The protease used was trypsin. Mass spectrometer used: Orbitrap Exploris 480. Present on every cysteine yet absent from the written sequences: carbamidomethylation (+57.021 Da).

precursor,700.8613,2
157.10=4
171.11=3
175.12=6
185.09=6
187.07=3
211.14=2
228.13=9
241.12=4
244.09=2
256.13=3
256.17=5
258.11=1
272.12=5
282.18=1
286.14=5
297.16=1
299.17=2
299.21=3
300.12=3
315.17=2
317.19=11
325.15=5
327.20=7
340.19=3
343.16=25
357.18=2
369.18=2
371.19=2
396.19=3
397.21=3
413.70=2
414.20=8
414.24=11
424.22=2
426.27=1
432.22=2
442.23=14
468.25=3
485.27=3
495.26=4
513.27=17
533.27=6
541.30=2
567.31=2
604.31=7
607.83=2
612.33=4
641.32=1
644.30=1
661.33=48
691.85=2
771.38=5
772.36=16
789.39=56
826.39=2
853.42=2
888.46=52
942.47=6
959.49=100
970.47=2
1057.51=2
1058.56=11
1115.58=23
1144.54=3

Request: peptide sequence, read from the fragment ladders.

The precursor is at m/z 700.8613, its charge is 2+, and its neutral mass is 1399.708 Da.

Series: y; read from: C-terminus; start: water plus a proton (19.018):
y1 175.12: +156.10 = R
y3 317.19: +142.07 = tentatively A + A
y4 432.22: +115.03 = D
y5 533.27: +101.05 = T
y6 604.31: +71.04 = A
y7 661.33: +57.02 = G
y8 789.39: +128.06 = Q
y9 888.46: +99.07 = V
y10 959.49: +71.03 = A
y11 1058.56: +99.07 = V
y12 1115.58: +57.02 = G
Subtract the last y ion from the whole peptide (MH+): 285.14 = perhaps E + R, or V + W (order unknown)

b ions in order from the N-terminus, measured from a proton (1.007):
b? 187.07: +186.06 = perhaps W, or A + D, or E + G (order unknown)
b? 286.14: +99.07 = V
b? 343.16: +57.02 = G
b? 442.23: +99.07 = V
b? 513.27: +71.04 = A
b? 612.33: +99.06 = V

Putting the steps together: {186.06}VGVAVQGATD{142.07}R. This is not a full sequence.

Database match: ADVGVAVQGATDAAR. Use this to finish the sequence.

Gap 186.06 -> AD (186.064)
Gap 142.07 -> AA (142.074)
Whole peptide: calculated 1399.706 Da, measured 1399.708.

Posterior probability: 0.99
What each peak is: internal VG at 157.10, internal VA at 171.11, y1 at 175.12, b2 at 187.07, internal VQ at 228.13, internal VGV at 256.17, internal DAA at 258.11, internal DVG at 272.12, b3 at 286.14, internal AVQ at 299.17, a4 at 315.17, y3 at 317.19, b4-H2O at 325.15, internal VGVA at 327.20, b4 at 343.16, internal DVGV at 371.19, a5 at 414.24, b5-H2O at 424.22, y4 at 432.22, b5 at 442.23, a6 at 485.27, b6-H2O at 495.26, b6 at 513.27, y5 at 533.27, y6 at 604.31, y13++ at 607.83, b7 at 612.33, y7-NH3 at 644.30, y7 at 661.33, precursor-H2O++ at 691.85, y8-H2O at 771.38, y8-NH3 at 772.36, y8 at 789.39, y9 at 888.46, y10-NH3 at 942.47, y10 at 959.49, y11 at 1058.56, y12 at 1115.58